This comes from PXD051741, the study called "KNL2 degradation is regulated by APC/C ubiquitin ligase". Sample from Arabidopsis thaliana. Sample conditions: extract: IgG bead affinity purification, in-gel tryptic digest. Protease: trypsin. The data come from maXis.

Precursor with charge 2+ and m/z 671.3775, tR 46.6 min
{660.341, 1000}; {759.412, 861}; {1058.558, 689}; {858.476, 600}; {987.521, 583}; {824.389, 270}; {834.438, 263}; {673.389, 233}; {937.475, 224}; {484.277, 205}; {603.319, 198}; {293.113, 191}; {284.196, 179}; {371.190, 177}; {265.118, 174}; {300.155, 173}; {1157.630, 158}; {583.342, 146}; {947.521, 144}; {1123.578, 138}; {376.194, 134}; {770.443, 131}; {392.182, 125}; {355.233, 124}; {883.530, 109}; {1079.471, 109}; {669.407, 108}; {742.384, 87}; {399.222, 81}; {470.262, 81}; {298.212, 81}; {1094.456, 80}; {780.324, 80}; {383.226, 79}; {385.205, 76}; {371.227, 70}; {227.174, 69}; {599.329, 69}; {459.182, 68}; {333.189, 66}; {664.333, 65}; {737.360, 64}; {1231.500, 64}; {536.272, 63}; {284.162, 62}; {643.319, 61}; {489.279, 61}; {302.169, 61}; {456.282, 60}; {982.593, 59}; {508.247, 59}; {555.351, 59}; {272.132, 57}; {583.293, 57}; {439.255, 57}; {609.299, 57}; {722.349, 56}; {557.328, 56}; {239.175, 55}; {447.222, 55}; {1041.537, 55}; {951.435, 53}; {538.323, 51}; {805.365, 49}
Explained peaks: 376.194: y3 | 489.279: y4 | 603.319: y5 | 660.341: y6 | 759.412: y7 | 858.476: y8 | 987.521: y9 | 1058.558: y10 | 1157.630: y11 | 284.196: b3 | 355.233: b4 | 484.277: b5 | 583.342: b6 | 272.132: y2-NH3 | 643.319: y6-NH3 | 742.384: y7-NH3 | 1041.537: y10-NH3 | 456.282: a5 | 555.351: a6 | 300.155: internal VAE | 385.205: internal EVVG | 399.222: internal VAEV
Best match: ALVAEVVGNLSNR
Chance of being right: 0.99
PTMs: none | Formula: C57H100N18O19 | Error: -0.6 ppm | Intensity explained: 57% | Cleavages seen: 9 of 12 | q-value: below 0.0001 | Observed mass: 1340.740 Da | Order not fixed by the main ion series: A1-L2, S11-R13
Likely co-fragmented peptide: EYVLGLQM(ox)ELK/2 at m/z 669.85, with 293.113: b2 | 392.182: b3 | 536.272: y4 | 664.333: y5 | 834.438: y7 | 947.521: y8